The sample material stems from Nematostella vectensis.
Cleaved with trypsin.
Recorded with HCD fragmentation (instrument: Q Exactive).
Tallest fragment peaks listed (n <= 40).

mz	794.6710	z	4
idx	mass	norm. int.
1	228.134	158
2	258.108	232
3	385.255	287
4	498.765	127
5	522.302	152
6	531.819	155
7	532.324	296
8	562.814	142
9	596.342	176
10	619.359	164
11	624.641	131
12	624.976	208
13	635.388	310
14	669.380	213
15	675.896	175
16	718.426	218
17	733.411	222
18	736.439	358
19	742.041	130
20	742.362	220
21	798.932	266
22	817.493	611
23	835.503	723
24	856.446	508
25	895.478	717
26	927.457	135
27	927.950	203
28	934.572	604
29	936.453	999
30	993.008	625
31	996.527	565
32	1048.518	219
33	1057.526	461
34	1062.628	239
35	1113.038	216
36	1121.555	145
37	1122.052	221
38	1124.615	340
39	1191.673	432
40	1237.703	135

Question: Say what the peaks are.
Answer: int. VQ (228.13), int. QE (258.11), y3 (385.26), y8 2+ (498.77), b5 (522.30), b10 2+ (531.82), y4 (532.32), y9 2+ (562.81), b11 2+ (596.34), y10 2+ (619.36), y15 3+ (624.64), y15 3+ iso1 (624.98), b6 (635.39), y5 (669.38), y11 2+ (675.90), b7-H2O (718.43), y12 2+ (733.41), b7 (736.44), y13 2+ (798.93), b8-H2O (817.49), b8 (835.50), y14 2+ (856.45), y7 (895.48), y15-H2O 2+ (927.46), y15-NH3 2+ (927.95), b9 (934.57), y15 2+ (936.45), y16 2+ (993.01), y8 (996.53), y17-H2O 2+ (1048.52), y17 2+ (1057.53), b10 (1062.63), y18-NH3 2+ (1113.04), y18 2+ (1121.56), y18 2+ iso1 (1122.05), y9 (1124.62), b11 (1191.67), y10 (1237.70)

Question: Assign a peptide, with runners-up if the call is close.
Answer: VTLAHLTVVQELC[Carbamidomethyl]DMDLLKTPEHFPIR 99%

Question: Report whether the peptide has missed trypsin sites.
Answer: 1; cleavage was missed after K19.

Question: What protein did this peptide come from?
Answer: Vitellogenin (NEMVEDRAFT_v1g205229, A7S177), residues 487 to 513.

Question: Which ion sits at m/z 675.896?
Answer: m/z 675.896 is labelled y11 2+, which refers to the last 11 residues (LLKTPEHFPIR), charge 2+.